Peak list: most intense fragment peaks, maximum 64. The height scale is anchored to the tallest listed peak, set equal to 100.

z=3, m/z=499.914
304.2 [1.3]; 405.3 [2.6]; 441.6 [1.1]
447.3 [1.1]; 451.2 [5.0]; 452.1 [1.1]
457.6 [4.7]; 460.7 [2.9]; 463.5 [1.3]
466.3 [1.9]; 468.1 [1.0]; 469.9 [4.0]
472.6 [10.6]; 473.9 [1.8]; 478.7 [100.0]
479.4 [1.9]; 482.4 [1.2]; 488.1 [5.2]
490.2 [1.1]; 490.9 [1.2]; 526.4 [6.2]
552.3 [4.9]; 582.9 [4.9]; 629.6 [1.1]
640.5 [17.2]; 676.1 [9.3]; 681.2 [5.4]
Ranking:
1. M[+15.9949]ADLLEKETFER, probability 99%
Modified residues: oxidation on M1 | Elemental formula: C64H104N16O23S | Protein match: Adenylosuccinate synthetase (purA, P65884) | Position in protein: 147-158 | Species: Staphylococcus aureus | Residues the ladder does not order: F10-R12
Interpreted peaks:
y6²⁺	405.3
y3	451.2
y3 iso1	452.1
y7-H2O²⁺	460.7
y7²⁺	469.9
y8²⁺	526.4
y4	552.3
y9²⁺	582.9
y10²⁺	640.5
y11²⁺	676.1
y5	681.2

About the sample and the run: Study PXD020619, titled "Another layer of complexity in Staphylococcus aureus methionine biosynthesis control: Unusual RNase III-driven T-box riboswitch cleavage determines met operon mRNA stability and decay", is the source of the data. Biological source: Staphylococcus aureus subsp. aureus str. Newman. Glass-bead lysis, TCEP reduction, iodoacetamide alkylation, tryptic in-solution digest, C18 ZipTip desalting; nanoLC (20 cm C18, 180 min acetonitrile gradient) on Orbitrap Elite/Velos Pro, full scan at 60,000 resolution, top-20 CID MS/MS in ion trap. Enzyme used for proteolysis: trypsin. Fragmentation by CID. MS2 resolution: low (0.5 m/z tolerance).